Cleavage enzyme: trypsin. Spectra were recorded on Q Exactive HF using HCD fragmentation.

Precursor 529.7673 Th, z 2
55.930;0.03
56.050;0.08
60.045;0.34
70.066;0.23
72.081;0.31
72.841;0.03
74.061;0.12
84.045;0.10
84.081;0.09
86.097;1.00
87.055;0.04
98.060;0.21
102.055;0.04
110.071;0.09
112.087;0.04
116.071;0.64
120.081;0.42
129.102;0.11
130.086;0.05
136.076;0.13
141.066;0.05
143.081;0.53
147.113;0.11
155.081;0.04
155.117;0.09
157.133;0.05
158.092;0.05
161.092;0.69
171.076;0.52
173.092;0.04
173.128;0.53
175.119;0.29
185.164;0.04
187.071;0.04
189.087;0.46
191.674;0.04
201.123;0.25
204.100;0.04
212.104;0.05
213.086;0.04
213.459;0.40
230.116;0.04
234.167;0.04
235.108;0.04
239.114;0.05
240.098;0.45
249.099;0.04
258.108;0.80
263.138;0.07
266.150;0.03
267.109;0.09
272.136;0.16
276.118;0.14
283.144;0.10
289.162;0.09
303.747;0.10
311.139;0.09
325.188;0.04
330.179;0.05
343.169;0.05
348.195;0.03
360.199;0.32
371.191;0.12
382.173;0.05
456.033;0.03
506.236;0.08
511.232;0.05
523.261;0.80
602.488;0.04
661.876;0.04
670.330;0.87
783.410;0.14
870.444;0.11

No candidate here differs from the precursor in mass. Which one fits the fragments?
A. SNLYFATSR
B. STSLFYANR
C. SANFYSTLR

B, which is STSLFYANR.

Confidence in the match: almost certain, 99%
Fragment assignments:
mz,ion
60.05,a1
74.06,imm. T
86.10,imm. L/I
87.06,imm. N
112.09,imm. R-NH3
120.08,imm. F
136.08,imm. Y
158.09,y1-NH3
161.09,a2
171.08,b2-H2O
173.13,int. SL-CO
175.12,y1
189.09,b2
201.12,int. SL
235.11,int. YA
258.11,b3-H2O
272.14,y2-NH3
276.12,b3
283.14,int. FY-CO
289.16,y2
311.14,int. FY
343.17,y3-NH3
360.20,y3
371.19,b4-H2O
382.17,int. FYA
506.24,y4-NH3
523.26,y4
670.33,y5
783.41,y6
870.44,y7